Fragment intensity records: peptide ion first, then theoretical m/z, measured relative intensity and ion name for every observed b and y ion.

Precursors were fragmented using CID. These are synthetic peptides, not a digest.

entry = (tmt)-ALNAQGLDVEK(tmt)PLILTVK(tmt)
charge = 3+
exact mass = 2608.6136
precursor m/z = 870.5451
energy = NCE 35
301.207 70 (b1), 376.276 220 (y1), 401.784 20 (y5(2+)), 414.291 70 (b2), 475.344 80 (y2),
528.334 90 (b3), 576.392 120 (y3), 599.371 60 (b4), 685.481 400 (y8(2+)), 689.476 220 (y4),
727.430 110 (b5), 750.002 90 (y9(2+)), 784.451 70 (b6), 799.469 999 (b11(2+)), 802.560 140 (y5),
847.996 549 (b12(2+)), 857.050 80 (y11(2+)), 897.536 40 (b7), 904.538 170 (b13(2+)), 913.592 50 (y12(2+)),
915.644 60 (y6), 942.103 150 (y13(2+)), 961.080 230 (b14(2+)), 1006.132 60 (y14(2+)), 1012.697 679 (y7),
1017.622 130 (b15(2+)), 1041.651 240 (y15(2+)), 1068.146 30 (b16(2+)), 1098.672 140 (y16(2+)), 1111.631 80 (b9),
1117.680 50 (b17(2+)), 1155.214 100 (y17(2+)), 1240.673 120 (b10), 1369.955 20 (y8), 1598.066 20 (y10)
END

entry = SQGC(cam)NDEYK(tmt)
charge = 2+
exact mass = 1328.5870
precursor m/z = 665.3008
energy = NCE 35
216.098 80 (b2), 273.119 50 (b3), 376.276 999 (y1), 392.208 20 (y4(2+)), 433.150 60 (b4),
449.229 20 (y5(2+)), 529.245 70 (y6(2+)), 539.339 839 (y2), 547.193 70 (b5), 557.755 410 (y7(2+)),
621.785 80 (y8(2+)), 783.409 120 (y4), 791.262 130 (b7), 897.452 330 (y5), 954.326 200 (b8),
1057.482 120 (y6), 1114.504 579 (y7)
END

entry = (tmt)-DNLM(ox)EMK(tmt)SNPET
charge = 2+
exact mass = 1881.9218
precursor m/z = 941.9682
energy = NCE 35
345.197 200 (b1), 346.161 60 (y3), 459.240 50 (b2), 460.204 30 (y4), 572.324 100 (b3),
656.310 20 (y9(2+)), 668.854 170 (b7(2+)), 712.370 50 (b8(2+)), 719.360 40 (b4), 769.391 839 (b9(2+)),
817.918 90 (b10(2+)), 848.402 100 (b5), 882.439 999 (b11(2+)), 904.494 90 (y6), 979.443 40 (b6),
1035.534 140 (y7), 1164.577 70 (y8), 1311.612 40 (y9), 1336.701 20 (b7), 1423.733 10 (b8),
1424.696 20 (y10), 1537.776 90 (b9), 1538.739 180 (y11)
END

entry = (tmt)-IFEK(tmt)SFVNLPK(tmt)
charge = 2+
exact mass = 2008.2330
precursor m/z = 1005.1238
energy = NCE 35
343.254 60 (b1), 376.276 120 (y1), 473.328 999 (y2), 490.323 40 (b2), 532.331 20 (b5(2+)),
586.413 120 (y3), 605.865 60 (b6(2+)), 619.365 100 (b3), 655.400 50 (b7(2+)), 695.945 200 (y8(2+)),
700.456 240 (y4), 712.421 430 (b8(2+)), 760.466 70 (y9(2+)), 768.963 240 (b9(2+)), 799.524 120 (y5),
817.490 50 (b10(2+)), 834.000 290 (y10(2+)), 946.592 100 (y6), 976.623 210 (b4), 1033.624 150 (y7),
1063.655 110 (b5), 1210.724 180 (b6), 1309.792 310 (b7), 1390.882 90 (y8), 1423.835 440 (b8),
1519.925 60 (y9), 1536.919 619 (b9), 1633.972 10 (b10), 1666.993 100 (y10)
END

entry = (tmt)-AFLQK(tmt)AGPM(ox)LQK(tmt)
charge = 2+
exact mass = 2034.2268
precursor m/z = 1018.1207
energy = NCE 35
301.207 50 (b1), 376.276 270 (y1), 448.276 180 (b2), 504.334 170 (y2), 561.360 180 (b3),
587.871 10 (b7(2+)), 617.418 160 (y3), 673.915 70 (y8(2+)), 689.418 280 (b4), 709.915 30 (b9(2+)),
737.944 80 (y9(2+)), 764.454 20 (y4), 766.457 50 (b10(2+)), 794.486 80 (y10(2+)), 830.486 250 (b11(2+)),
861.507 280 (y5), 868.021 300 (y11(2+)), 918.528 609 (y6), 989.565 460 (y7), 1046.676 599 (b5),
1117.713 999 (b6), 1174.735 509 (b7), 1271.788 20 (b8), 1346.823 230 (y8), 1418.823 100 (b9),
1474.882 140 (y9), 1531.907 170 (b10), 1587.966 120 (y10), 1659.966 270 (b11), 1735.034 60 (y11)
END

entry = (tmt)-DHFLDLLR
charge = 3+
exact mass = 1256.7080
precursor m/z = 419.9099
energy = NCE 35
175.119 40 (y1), 241.632 150 (b2(2+)), 288.203 60 (y2), 315.166 420 (b3(2+)), 345.197 70 (b1),
371.708 170 (b4(2+)), 388.737 100 (y6(2+)), 401.287 200 (y3), 429.221 140 (b5(2+)), 457.266 10 (y7(2+)),
482.256 999 (b2), 485.763 40 (b6(2+)), 516.314 899 (y4), 629.398 679 (y5), 776.466 60 (y6)
END

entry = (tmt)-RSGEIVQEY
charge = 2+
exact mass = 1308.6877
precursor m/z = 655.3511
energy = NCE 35
311.124 10 (y2), 330.187 80 (b4(2+)), 386.271 50 (b1), 386.729 50 (b5(2+)), 436.264 120 (b6(2+)),
439.182 30 (y3), 473.303 20 (b2), 500.293 649 (b7(2+)), 530.325 30 (b3), 538.251 10 (y4),
564.814 999 (b8(2+)), 659.367 40 (b4), 772.451 120 (b5), 837.399 10 (y7), 871.520 180 (b6),
999.578 140 (b7), 1128.621 40 (b8)
END

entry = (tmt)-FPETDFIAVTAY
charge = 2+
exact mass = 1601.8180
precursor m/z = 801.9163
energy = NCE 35
354.166 250 (y3), 1079.561 250 (b7), 1150.598 250 (b8), 1249.667 999 (b9)
END

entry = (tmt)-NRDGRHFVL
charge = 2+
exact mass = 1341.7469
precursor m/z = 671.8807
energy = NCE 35
344.213 34 (b1), 378.239 23 (y3), 414.736 23 (b5(2+)), 483.265 68 (b6(2+)), 500.314 159 (b2),
515.298 125 (y4), 556.799 182 (b7(2+)), 606.333 954 (b8(2+)), 615.341 999 (b3), 728.420 590 (y6),
828.464 102 (b5), 843.447 136 (y7), 999.548 11 (y8)
END

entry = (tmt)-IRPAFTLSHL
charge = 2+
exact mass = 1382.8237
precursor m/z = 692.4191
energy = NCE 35
269.161 100 (y2), 343.254 20 (b1), 356.193 60 (y3), 458.284 30 (b6(2+)), 469.277 20 (y4),
499.355 50 (b2), 514.826 70 (b7(2+)), 558.342 280 (b8(2+)), 570.325 80 (y5), 596.408 100 (b3),
626.872 999 (b9(2+)), 667.445 20 (b4), 814.514 60 (b5), 885.483 50 (y8), 915.561 50 (b6),
1028.645 190 (b7), 1041.584 20 (y9), 1115.677 420 (b8)
END

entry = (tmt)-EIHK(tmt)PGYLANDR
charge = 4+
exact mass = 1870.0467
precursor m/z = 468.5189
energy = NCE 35
175.119 90 (y1), 290.146 10 (y2), 294.659 20 (y5(2+)), 305.182 140 (b3(2+)), 322.876 180 (b4(3+)),
355.227 30 (b5(3+)), 359.213 130 (b1), 374.234 110 (b6(3+)), 376.190 20 (y6(2+)), 404.189 80 (y3),
421.573 30 (y9(3+)), 428.589 360 (b7(3+)), 453.227 999 (y8(2+)), 472.297 40 (b2), 475.226 190 (y4),
483.810 959 (b4(2+)), 489.962 160 (b9(3+)), 504.954 90 (y11(3+)), 527.977 10 (b10(3+)), 560.848 40 (b6(2+)),
566.319 490 (b11(3+)), 588.310 110 (y5), 609.356 50 (b3), 631.856 160 (y9(2+)), 642.379 70 (b7(2+)),
698.921 30 (b8(2+)), 751.373 40 (y6), 808.395 40 (y7), 905.448 90 (y8)
END

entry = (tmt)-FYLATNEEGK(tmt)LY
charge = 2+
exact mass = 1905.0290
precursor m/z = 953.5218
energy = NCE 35
377.239 230 (b1), 540.302 450 (b2), 541.290 80 (y7(2+)), 652.423 80 (y3), 653.386 500 (b3),
709.445 420 (y4), 724.423 400 (b4), 806.443 999 (b10(2+)), 825.471 190 (b5), 838.487 230 (y5),
862.985 999 (b11(2+)), 939.514 90 (b6), 967.530 120 (y6), 1068.556 240 (b7), 1081.573 250 (y7),
1182.620 460 (y8), 1197.599 290 (b8), 1253.657 589 (y9), 1254.620 190 (b9), 1366.742 290 (y10),
1529.805 240 (y11)
END

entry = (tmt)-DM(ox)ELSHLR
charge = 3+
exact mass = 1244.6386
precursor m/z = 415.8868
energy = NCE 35
175.119 70 (y1), 213.135 163 (y3(2+)), 256.651 186 (y4(2+)), 288.203 163 (y2), 313.193 232 (y5(2+)),
345.197 209 (b1), 425.262 302 (y3), 451.232 139 (y7(2+)), 479.729 93 (b6(2+)), 492.233 116 (b2),
512.294 999 (y4), 536.271 46 (b7(2+)), 621.275 627 (b3), 625.378 93 (y5), 734.359 70 (b4),
821.391 23 (b5)
END

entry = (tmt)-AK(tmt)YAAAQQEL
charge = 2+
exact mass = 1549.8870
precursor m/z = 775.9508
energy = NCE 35
301.207 20 (b1), 389.203 20 (y3), 482.305 170 (b5(2+)), 517.262 30 (y4), 517.824 160 (b6(2+)),
581.853 529 (b7(2+)), 588.299 30 (y5), 625.851 30 (y9(2+)), 645.882 999 (b8(2+)), 658.465 80 (b2),
659.336 80 (y6), 710.403 360 (b9(2+)), 730.373 50 (y7), 821.529 60 (b3), 892.566 100 (b4),
893.436 140 (y8), 963.603 80 (b5), 1034.640 100 (b6), 1162.698 100 (b7)
END